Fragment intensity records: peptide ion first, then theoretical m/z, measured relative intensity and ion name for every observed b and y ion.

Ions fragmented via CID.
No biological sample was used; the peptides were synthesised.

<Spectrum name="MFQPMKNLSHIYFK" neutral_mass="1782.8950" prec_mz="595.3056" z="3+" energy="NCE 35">
<mz_values>229.126 279.116 285.668 294.181 354.197 382.185 397.713 407.175 439.207 454.255 457.245 495.749 511.277 539.265 570.329 575.324 635.268 640.845 664.336 689.371 707.388 745.868 753.400 763.363 794.420 819.402 826.935 877.406 907.504 990.490 1021.547 1077.522 1149.641 1214.581 1280.682 1377.735</mz_values>
<intensity_values>0.7 6.6 0.3 1.6 3.7 0.2 2.2 8.0 0.5 1.0 5.5 3.3 2.1 1.9 6.0 3.2 0.9 2.7 3.2 100.0 7.5 34.7 12.6 1.4 8.1 4.6 20.5 1.3 1.4 1.2 2.5 0.8 0.6 0.2 0.1 0.4</intensity_values>
<annotation>"y3^2" "b2" "y4^2" "y2" "y5^2" "b6^2" "y6^2" "b3" "b7^2" "y7^2" "y3" "b8^2" "y8^2" "b9^2" "y4" "y9^2" "b5" "y10^2" "b11^2" "y11^2" "y5" "b12^2" "y12^2" "b6" "y6" "b13^2" "y13^2" "b7" "y7" "b8" "y8" "b9" "y9" "b10" "y10" "y11"</annotation>
</Spectrum>

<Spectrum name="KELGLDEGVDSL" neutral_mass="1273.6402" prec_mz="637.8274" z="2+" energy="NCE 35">
<mz_values>219.134 258.145 334.161 371.229 393.206 428.250 433.229 471.251 490.251 528.764 541.334 572.280 619.293 656.361 734.320 785.404 842.425 847.404 904.426 941.494 1017.510 1056.521 1143.553 1146.552</mz_values>
<intensity_values>14.1 1.4 10.6 9.1 2.0 1.9 0.8 4.2 8.0 8.5 63.8 100.0 38.1 16.1 33.7 20.4 5.8 4.6 9.2 48.6 7.7 28.6 9.7 1.6</intensity_values>
<annotation>"y2" "b2" "y3" "b3" "b7^2" "b4" "y4" "b9^2" "y5" "b10^2" "b5" "b11^2" "y6" "b6" "y7" "b7" "b8" "y8" "y9" "b9" "y10" "b10" "b11" "y11"</annotation>
</Spectrum>

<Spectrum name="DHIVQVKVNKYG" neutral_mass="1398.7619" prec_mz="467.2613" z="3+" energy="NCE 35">
<mz_values>183.592 184.102 233.126 239.103 241.124 253.093 290.658 297.156 346.690 354.706 366.177 367.198 404.240 465.246 468.269 481.241 517.803 574.345 580.309 581.341 593.304 642.875 692.373 708.404 807.472 820.468 919.536 935.531 1033.579 1034.599</mz_values>
<intensity_values>1.6 1.0 0.6 24.6 0.4 56.5 3.1 2.5 5.6 7.1 31.6 10.4 19.6 0.2 1.0 10.6 48.7 100.0 32.4 42.2 12.9 9.0 16.5 11.0 5.1 1.7 1.6 2.6 1.1 0.8</intensity_values>
<annotation>"b3^2" "y3^2" "b4^2" "y2" "y4^2" "b2" "y5^2" "b5^2" "b6^2" "y6^2" "b3" "y3" "y7^2" "b4" "y8^2" "y4" "y9^2" "y10^2" "y5" "b10^2" "b5" "y11^2" "b6" "y6" "y7" "b7" "b8" "y8" "b9" "y9"</annotation>
</Spectrum>

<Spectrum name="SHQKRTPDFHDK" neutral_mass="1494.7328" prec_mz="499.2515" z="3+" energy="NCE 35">
<mz_values>147.113 225.098 262.140 273.637 319.180 353.157 369.704 379.677 399.199 418.230 430.201 475.744 481.252 508.251 546.267 549.278 572.299 617.807 636.328 637.353 661.294 675.321 704.858 738.401 758.347 859.394 950.480 1015.496 1143.591</mz_values>
<intensity_values>4.2 37.3 8.0 1.0 2.4 9.7 6.4 0.7 4.1 4.8 3.9 50.4 52.5 5.4 32.6 7.9 22.0 38.8 73.6 9.1 15.7 100.0 0.8 1.0 5.0 4.0 0.7 1.5 0.4</intensity_values>
<annotation>"y1" "b2" "y2" "y4^2" "b5^2" "b3" "b6^2" "y6^2" "y3" "b7^2" "y7^2" "b8^2" "b4" "y8^2" "y4" "b9^2" "y9^2" "b10^2" "y10^2" "b5" "y5" "b11^2" "y11^2" "b6" "y6" "y7" "b8" "y8" "y9"</annotation>
</Spectrum>

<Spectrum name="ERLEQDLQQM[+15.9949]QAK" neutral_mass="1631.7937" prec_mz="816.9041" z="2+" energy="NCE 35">
<mz_values>286.151 346.208 375.184 386.185 399.235 431.726 489.240 493.244 506.757 528.278 553.269 570.786 621.302 644.304 656.336 674.332 708.333 743.851 749.361 752.383 771.363 862.445 884.447 977.472 1012.506 1105.531 1140.564 1234.573 1287.600 1347.657 1415.658 1486.695</mz_values>
<intensity_values>3.6 3.2 0.5 1.9 5.3 0.7 0.9 8.0 2.8 20.2 1.4 7.2 9.4 6.8 14.8 7.3 6.5 12.2 12.9 63.2 100.0 71.4 22.0 8.2 37.0 14.1 31.2 1.8 11.8 4.1 11.4 15.5</intensity_values>
<annotation>"b2" "y3" "y6^2" "b6^2" "b3" "y7^2" "y8^2" "y4" "b8^2" "b4" "y9^2" "b9^2" "y5" "b10^2" "b5" "y11^2" "b11^2" "b12^2" "y6" "y12^2" "b6" "y7" "b7" "y8" "b8" "y9" "b9" "y10" "b10" "y11" "b11" "b12"</annotation>
</Spectrum>

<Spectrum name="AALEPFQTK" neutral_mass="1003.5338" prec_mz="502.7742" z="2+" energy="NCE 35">
<mz_values>143.081 147.113 248.160 256.166 262.147 310.674 375.195 376.219 385.208 431.737 467.256 482.261 523.287 620.340 629.329 749.383 757.388 858.436 862.467 933.504</mz_values>
<intensity_values>0.3 0.7 3.1 13.4 0.1 2.1 0.7 0.7 46.4 67.7 4.2 0.8 1.3 100.0 1.1 35.9 3.9 2.8 16.2 0.2</intensity_values>
<annotation>"b2" "y1" "y2" "b3" "y4^2" "y5^2" "y6^2" "y3" "b4" "y7^2" "y8^2" "b5" "y4" "y5" "b6" "y6" "b7" "b8" "y7" "y8"</annotation>
</Spectrum>

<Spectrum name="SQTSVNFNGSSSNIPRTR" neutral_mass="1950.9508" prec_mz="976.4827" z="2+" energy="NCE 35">
<mz_values>276.167 317.146 404.178 432.268 503.246 509.275 529.320 537.786 594.808 617.289 642.405 668.342 725.363 756.448 764.357 774.898 818.414 843.480 878.400 889.427 930.512 935.422 1017.544 1022.454 1074.565 1109.486 1188.608 1310.561 1335.676 1423.645 1449.719 1548.788 1676.799 1736.867 1777.846</mz_values>
<intensity_values>2.1 13.8 3.0 20.3 5.0 7.7 100.0 6.8 9.0 12.3 40.3 28.3 37.8 19.1 33.8 44.2 44.8 69.5 18.7 11.5 25.9 31.8 12.0 8.6 44.9 2.9 24.6 20.7 16.0 27.6 12.5 5.4 21.2 5.0 25.9</intensity_values>
<annotation>"y2" "b3" "b4" "y3" "b5" "y9^2" "y4" "y10^2" "y11^2" "b6" "y5" "y12^2" "y13^2" "y6" "b7" "y14^2" "y15^2" "y7" "b8" "b17^2" "y8" "b9" "y9" "b10" "y10" "b11" "y11" "b13" "y12" "b14" "y13" "y14" "b16" "y16" "b17"</annotation>
</Spectrum>